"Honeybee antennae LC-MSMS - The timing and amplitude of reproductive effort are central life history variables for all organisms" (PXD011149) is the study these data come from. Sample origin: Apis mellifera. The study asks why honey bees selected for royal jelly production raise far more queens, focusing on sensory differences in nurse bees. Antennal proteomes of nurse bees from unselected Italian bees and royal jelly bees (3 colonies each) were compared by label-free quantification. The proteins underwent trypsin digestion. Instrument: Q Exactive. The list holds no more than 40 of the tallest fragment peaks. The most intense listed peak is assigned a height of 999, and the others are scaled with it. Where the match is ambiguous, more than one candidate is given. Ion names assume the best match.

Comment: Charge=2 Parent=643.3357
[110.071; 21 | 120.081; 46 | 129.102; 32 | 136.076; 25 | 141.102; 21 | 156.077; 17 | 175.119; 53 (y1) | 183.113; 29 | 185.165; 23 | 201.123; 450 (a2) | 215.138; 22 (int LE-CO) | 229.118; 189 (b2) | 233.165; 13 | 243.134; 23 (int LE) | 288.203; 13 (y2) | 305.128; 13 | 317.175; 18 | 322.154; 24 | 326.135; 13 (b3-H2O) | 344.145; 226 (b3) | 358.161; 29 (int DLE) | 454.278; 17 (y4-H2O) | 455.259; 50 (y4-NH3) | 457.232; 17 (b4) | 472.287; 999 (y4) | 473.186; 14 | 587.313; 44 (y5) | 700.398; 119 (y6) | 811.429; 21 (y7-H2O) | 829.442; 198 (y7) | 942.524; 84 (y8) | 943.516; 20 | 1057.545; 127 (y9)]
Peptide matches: {"DLDLELDPSIR": 0.99}
Molecular formula: C55H92N14O21; Theoretical neutral mass: 1284.6561 Da; Precursor mass error: +0.5 ppm; Cleavages seen: 8 of 10; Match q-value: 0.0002